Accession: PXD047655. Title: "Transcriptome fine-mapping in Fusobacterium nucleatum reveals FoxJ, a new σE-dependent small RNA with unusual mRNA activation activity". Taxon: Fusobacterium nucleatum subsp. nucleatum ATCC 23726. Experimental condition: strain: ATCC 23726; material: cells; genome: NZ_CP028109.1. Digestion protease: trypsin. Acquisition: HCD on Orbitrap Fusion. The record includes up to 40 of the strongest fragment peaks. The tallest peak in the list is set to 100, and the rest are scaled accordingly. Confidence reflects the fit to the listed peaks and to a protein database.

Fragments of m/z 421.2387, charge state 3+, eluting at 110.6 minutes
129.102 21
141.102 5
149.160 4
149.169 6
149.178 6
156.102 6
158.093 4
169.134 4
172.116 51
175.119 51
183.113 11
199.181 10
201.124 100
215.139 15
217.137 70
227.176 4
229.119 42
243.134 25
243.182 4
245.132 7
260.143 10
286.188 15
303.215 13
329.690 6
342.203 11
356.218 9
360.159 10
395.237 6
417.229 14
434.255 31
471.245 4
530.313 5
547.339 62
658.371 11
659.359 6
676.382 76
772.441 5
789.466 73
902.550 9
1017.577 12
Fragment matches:
mz,ion
158.093,y(1)-NH3+
175.119,y(1)+
199.181,internal-IL-CO
201.124,internal-LD-CO
215.139,internal-LE-CO
217.137,a(2)+
227.176,internal-IL
229.119,internal-LD
243.134,internal-LE
245.132,b(2)+
260.143,internal-MK
286.188,y(2)-NH3+
303.215,y(2)+
329.690,y(5)-H2O++
342.203,internal-LDI
356.218,internal-ILE
360.159,b(3)+
395.237,y(6)++
417.229,y(3)-NH3+
434.255,y(3)+
471.245,internal-DILE
530.313,y(4)-NH3+
547.339,y(4)+
658.371,y(5)-H2O+
659.359,y(5)-NH3+
676.382,y(5)+
772.441,y(6)-NH3+
789.466,y(6)+
902.550,y(7)+
1017.577,y(8)+
Best match: MLDILEIMKR
How sure: 99%
Other contenders: nothing close
PTMs: none
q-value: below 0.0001
Species: Fusobacterium nucleatum
Precursor neutral mass: 1260.694 Da